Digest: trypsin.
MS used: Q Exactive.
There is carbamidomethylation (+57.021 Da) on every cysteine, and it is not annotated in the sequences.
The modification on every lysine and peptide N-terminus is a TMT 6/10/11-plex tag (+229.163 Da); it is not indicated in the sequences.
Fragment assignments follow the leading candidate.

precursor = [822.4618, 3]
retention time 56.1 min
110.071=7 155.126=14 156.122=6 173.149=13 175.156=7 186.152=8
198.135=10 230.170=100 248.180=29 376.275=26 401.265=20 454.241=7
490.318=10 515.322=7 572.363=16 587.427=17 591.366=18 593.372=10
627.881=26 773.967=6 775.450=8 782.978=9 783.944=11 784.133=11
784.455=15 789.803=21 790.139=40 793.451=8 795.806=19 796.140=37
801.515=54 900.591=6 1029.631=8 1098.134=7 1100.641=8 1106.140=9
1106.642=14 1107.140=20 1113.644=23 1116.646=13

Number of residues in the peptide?
It contains 16 residues.

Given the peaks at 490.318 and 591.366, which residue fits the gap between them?
A gap of 101.048 fits threonine (T), residue mass 101.048.

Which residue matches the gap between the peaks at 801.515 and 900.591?
Here the gap is 99.076, a match for valine (V) with its residue mass of 99.068.

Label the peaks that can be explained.
y1 +K = 376.28; y2 +N = 490.32; y3 +T = 591.37; y9 = 1113.64; b1 +K = 587.43; b3 +VD = 801.52; b3 2+ = 401.27; b4 +V = 900.59; b5 +E = 1029.63; b5 2+ = 515.32; b6 2+ +R = 593.37; b7-H3PO4 2+ = 627.88; p-H3PO4 3+ = 789.80; intact tag = 230.17; p-H3PO4 3+ 13C = 790.14

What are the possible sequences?
1) KVDVERS(+79.97)PGGTPLTNK - near certain, 99%

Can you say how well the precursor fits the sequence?
Calculated m/z 822.4626 implies an error of -1.0 ppm.

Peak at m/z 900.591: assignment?
m/z 900.591 is assigned as b4, that is, the first 4 residues (KVDV), charge 1+.